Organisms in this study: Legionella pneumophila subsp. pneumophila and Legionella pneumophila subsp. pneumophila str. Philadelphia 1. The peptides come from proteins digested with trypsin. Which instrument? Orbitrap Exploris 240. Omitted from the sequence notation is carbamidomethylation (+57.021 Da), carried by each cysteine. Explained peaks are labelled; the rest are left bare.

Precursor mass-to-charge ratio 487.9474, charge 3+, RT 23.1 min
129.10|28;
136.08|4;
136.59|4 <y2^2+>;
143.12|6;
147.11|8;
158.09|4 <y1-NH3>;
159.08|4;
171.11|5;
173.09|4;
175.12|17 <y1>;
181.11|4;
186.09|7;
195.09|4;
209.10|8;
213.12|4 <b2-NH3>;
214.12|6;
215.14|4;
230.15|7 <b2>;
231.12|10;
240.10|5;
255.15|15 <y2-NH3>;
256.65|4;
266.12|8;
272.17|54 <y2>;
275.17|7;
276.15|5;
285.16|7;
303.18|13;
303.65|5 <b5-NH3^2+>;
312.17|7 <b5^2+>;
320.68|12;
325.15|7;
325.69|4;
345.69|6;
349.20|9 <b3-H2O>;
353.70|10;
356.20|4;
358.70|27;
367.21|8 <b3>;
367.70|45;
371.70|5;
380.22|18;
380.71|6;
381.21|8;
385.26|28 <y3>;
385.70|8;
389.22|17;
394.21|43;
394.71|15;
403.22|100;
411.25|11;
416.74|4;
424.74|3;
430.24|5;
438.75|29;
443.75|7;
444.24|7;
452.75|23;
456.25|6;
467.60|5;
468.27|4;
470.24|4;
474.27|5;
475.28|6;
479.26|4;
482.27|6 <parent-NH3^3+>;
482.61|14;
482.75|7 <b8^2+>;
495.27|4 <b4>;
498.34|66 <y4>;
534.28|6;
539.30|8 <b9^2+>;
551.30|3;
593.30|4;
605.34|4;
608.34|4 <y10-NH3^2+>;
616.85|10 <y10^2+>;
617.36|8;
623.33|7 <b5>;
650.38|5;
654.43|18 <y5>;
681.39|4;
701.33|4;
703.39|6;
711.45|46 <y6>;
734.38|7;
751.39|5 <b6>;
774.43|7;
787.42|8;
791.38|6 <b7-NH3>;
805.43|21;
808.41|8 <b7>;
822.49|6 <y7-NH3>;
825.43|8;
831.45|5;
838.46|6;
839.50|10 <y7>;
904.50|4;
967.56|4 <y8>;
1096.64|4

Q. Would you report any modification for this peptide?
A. Yes, report formylation on K8.

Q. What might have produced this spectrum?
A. TKHQQQGK(fo)LLPR, fairly high, 90%

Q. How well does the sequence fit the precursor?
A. Computed m/z 487.9477, giving -0.6 ppm error.

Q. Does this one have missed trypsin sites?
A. 1: after K2.

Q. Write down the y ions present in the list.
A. y1, y2, y3, y4, y5, y6, y7, y8 and y10.

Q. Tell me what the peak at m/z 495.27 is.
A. It is b4 at m/z 495.27: the first 4 residues (TKHQ), charge 1+.